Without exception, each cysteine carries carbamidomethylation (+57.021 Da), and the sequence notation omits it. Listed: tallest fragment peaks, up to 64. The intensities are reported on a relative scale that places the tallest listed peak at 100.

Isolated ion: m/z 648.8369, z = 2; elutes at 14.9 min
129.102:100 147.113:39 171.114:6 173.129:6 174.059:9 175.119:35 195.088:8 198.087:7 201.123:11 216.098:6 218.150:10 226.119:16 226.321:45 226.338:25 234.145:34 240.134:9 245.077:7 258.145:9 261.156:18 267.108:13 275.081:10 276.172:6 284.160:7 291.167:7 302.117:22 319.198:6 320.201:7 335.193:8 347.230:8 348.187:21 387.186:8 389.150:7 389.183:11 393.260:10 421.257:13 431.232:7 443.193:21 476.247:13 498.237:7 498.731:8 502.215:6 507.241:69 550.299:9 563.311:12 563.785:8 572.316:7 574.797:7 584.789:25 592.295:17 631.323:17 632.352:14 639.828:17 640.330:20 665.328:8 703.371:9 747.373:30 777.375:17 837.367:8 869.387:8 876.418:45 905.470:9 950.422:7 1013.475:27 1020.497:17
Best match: LGIHEDSQNRK
Reliability: 0.99
Elemental formula: C53H89N19O19; Matched intensity: 43%; Cleavages seen: 7 of 10; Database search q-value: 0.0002; Measured neutral mass: 1295.659 Da
What each peak is: 147.113 (y1), 632.352 (y5), 747.373 (y6), 876.418 (y7), 1013.475 (y8), 507.241 (y8^2+), 563.785 (y9^2+), 592.295 (y10^2+), 171.114 (b2), 421.257 (b4), 550.299 (b5), 665.328 (b6), 129.102 (y1-H2O), 498.237 (y8-H2O^2+), 498.731 (y8-NH3^2+), 393.260 (a4), 639.828 (parent-H2O^2+), 640.330 (parent-NH3^2+)

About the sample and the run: The biological material was derived from Rattus norvegicus. Proteolytic enzyme: trypsin. Instrument used: Orbitrap Exploris 480.